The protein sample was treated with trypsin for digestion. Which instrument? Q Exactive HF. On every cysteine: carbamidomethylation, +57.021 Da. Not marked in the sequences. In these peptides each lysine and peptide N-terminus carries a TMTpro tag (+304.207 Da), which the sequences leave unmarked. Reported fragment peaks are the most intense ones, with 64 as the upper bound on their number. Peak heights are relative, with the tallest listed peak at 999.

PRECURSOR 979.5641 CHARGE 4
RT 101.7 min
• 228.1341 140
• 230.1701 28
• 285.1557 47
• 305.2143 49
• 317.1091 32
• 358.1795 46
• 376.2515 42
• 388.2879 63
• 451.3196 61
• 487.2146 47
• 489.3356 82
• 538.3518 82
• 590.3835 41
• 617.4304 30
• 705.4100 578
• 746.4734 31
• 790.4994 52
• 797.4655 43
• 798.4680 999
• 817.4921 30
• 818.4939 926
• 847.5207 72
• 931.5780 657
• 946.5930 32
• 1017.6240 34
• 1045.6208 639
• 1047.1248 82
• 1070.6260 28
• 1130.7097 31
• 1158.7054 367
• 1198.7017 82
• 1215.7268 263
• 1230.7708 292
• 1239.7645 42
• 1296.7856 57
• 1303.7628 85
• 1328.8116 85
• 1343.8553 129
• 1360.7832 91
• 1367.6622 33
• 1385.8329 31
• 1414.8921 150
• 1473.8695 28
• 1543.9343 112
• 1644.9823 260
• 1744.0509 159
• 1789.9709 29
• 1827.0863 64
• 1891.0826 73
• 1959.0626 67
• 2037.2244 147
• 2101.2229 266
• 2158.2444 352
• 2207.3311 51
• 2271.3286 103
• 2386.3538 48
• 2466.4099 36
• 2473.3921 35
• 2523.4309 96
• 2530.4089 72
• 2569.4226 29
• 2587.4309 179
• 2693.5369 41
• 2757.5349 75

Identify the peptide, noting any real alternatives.
AITDIINIGIGGSDLGPLM[+15.9949]VTEALKPYSK
How sure: 0.99
Close rivals: none

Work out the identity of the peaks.
228.1341 = int(IN) | 285.1557 = int(NIG) | 305.2143 = cleaved tag | 317.1091 = int(GGSD) | 358.1795 = int(PLM[+15.9949]) | 376.2515 = b1+ | 451.3196 = y1+ | 489.3356 = b2+ | 538.3518 = y2+ | 590.3835 = b3+ | 617.4304 = int(ALK) | 705.4100 = b4+ | 746.4734 = int(EALK) | 790.4994 = a5+ | 798.4680 = y4+ | 818.4939 = b5+ | 931.5780 = b6+ | 1017.6240 = a7+ | 1045.6208 = b7+ | 1070.6260 = y14-H2O++ | 1130.7097 = a8+ | 1158.7054 = b8+ | 1198.7017 = b9-NH3+ | 1215.7268 = b9+ | 1230.7708 = y5+ | 1328.8116 = b10+ | 1343.8553 = y6+ | 1385.8329 = b11+ | 1414.8921 = y7+ | 1543.9343 = y8+ | 1644.9823 = y9+ | 1744.0509 = y10+ | 1827.0863 = y11-CH4SO+ | 1891.0826 = y11+ | 2037.2244 = y13-CH4SO+ | 2101.2229 = y13+ | 2158.2444 = y14+ | 2207.3311 = y15-CH4SO+ | 2271.3286 = y15+ | 2386.3538 = y16+ | 2466.4099 = y18-CH4SO+ | 2473.3921 = y17+ | 2523.4309 = y19-CH4SO+ | 2530.4089 = y18+ | 2569.4226 = y19-H2O+ | 2587.4309 = y19+ | 2693.5369 = y21-CH4SO+ | 2757.5349 = y21+

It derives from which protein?
Glucose-6-phosphate isomerase (Gpi, Q6P6V0), residues 148 to 176.

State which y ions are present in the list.
y1, y2, y4, y5, y6, y7, y8, y9, y10, y11, y13, y14, y15, y16, y17, y18, y19 and y21.